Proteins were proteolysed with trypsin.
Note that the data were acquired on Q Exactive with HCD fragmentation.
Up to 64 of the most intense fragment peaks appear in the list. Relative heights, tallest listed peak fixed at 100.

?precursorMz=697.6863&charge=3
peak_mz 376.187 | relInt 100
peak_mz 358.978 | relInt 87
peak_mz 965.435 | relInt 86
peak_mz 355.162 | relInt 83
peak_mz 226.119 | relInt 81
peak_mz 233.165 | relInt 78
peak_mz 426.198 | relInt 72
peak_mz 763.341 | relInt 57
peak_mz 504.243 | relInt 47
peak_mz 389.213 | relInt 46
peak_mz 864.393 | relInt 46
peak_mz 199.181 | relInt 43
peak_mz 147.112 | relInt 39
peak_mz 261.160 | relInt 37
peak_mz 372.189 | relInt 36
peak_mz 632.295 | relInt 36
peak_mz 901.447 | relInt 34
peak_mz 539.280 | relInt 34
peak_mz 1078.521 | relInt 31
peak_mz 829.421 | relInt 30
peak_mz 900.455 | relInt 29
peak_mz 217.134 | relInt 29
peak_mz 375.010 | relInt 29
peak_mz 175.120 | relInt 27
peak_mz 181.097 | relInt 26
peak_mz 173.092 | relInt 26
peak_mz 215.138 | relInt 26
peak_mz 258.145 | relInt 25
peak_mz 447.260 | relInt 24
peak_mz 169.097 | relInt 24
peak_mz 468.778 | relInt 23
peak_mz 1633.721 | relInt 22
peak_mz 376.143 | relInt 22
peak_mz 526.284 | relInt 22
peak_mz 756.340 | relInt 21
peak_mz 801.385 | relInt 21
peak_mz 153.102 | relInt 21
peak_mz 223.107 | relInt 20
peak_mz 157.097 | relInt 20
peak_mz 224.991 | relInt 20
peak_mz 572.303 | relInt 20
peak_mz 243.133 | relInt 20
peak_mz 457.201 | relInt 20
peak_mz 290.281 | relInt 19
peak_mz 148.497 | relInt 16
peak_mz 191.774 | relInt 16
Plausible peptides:
  FLDVPQEALITTMQDNQK [99%]
Modified residues: none
Theoretical neutral mass: 2090.0354 Da
Mass error: +0.8 ppm
Explained intensity: 61%
Bonds covered: 13 of 17
Residues the ladder does not order: F1-L2, V4-P5, Q6-E7, N16-Q17
Peak labels:
147.11,y1
215.14,internal IT
226.12,internal PQ
233.17,a2
258.15,y2-NH3
261.16,b2
355.16,internal PQE
372.19,y3-NH3
376.19,b3
389.21,y3
426.20,internal PQEA
504.24,y4
539.28,internal PQEAL
572.30,b5
632.30,y5
763.34,y6
829.42,b7
864.39,y7
900.46,b8
965.44,y8
1078.52,y9